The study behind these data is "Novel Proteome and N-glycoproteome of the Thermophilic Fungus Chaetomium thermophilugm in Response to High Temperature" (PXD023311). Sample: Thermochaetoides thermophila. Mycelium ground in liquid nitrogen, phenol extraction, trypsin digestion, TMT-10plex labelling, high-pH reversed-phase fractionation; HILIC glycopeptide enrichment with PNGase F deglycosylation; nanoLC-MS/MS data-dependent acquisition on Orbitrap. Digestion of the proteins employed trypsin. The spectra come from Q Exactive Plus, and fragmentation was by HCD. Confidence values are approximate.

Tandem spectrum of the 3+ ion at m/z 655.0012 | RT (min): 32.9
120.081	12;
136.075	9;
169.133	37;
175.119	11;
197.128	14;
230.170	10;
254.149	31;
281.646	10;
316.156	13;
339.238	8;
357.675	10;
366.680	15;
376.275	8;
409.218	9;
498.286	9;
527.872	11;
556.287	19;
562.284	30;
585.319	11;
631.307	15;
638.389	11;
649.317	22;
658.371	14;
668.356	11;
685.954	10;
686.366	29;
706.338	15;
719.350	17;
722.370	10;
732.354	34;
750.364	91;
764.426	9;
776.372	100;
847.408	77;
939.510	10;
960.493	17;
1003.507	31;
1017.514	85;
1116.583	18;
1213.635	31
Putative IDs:
* [TMT6plex]-M[Oxidation]ANSTPVGLAGYFFSR | 0.99
PTMs: a TMT 6/10/11-plex tag on the N-terminus and oxidation on M1
Theoretical neutral mass: 1961.9872 Da
Matched intensity: 76%
Bond coverage: 11 of 15
Organism: Chaetomium thermophilum
Residues whose order the peaks leave open: M1-N3, P6-V7, F14-S15
What each peak is:
imm. F: 120.081
imm. Y: 136.075
int PV-CO: 169.133
y1: 175.119
int PV: 197.128
cleaved tag: 230.170
int PVG: 254.149
y3: 409.218
b3-CH4SO: 498.286
y4: 556.287
b3: 562.284
b4-CH4SO: 585.319
b4-H2O: 631.307
b4: 649.317
b5-CH4SO: 686.366
y5: 719.350
a5: 722.370
b5-H2O: 732.354
b5: 750.364
y6: 776.372
b8-CH4SO: 939.510
y8: 960.493
b8: 1003.507
y9: 1017.514
b9: 1116.583
y11: 1213.635